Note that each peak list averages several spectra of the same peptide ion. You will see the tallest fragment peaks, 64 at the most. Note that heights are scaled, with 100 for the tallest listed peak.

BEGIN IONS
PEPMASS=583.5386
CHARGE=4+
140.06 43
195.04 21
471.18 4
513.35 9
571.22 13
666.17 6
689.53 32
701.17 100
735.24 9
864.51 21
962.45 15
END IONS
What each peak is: 864.51 y8+, 701.17 y20+++, 471.18 b5-H2O+, 513.35 y14-H2O+++ or b10++
Assignment: ETNGSN[Deamidated]GDHISTRPPPTPSPLR
Match confidence: outside chance, 35%
Lower-ranked matches: ETN[Deamidated]GSNGDHISTRPPPTPSPLR (outside chance, 25%)

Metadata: Organism of origin: Zea mays. Fragmentation method: HCD. Low-resolution MS/MS; allow 0.5 m/z on fragment masses.